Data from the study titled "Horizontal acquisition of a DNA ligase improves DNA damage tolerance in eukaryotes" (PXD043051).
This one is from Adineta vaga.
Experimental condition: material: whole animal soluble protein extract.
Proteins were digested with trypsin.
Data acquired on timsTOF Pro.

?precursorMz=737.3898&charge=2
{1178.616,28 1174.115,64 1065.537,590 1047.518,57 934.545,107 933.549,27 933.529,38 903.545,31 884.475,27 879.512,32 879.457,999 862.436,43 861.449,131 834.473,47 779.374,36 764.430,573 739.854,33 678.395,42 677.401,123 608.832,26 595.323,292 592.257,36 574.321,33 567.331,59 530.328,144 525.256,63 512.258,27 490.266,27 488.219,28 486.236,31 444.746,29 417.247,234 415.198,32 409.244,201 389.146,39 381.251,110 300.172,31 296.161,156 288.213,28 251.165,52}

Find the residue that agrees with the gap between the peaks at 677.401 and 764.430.
The two peaks differ by 87.029; this matches serine (S), residue mass 87.032.

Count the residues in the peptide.
Length: 12 residues.

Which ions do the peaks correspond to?
417.247 = y3 +ELR; 530.328 = y4 +L; 677.401 = y5 +F; 764.430 = y6 +S; 879.457 = y7 +D; 1065.537 = y8 +W; 1178.616 = y9 +L; 296.161 = b3 +[-17.0265]-QIA; 409.244 = b4 +L; 595.323 = b5 +W; 861.449 = y7-H2O; 862.436 = y7-NH3; 1047.518 = y8-H2O; 779.374 = b7-H2O; 381.251 = a4; 567.331 = a5; 300.172 = internal LW; 389.146 = internal WDS; 415.198 = internal LWD; 486.236 = internal ALWD

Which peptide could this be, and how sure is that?
[-17.0265]-QIALWDSFLELR (very high)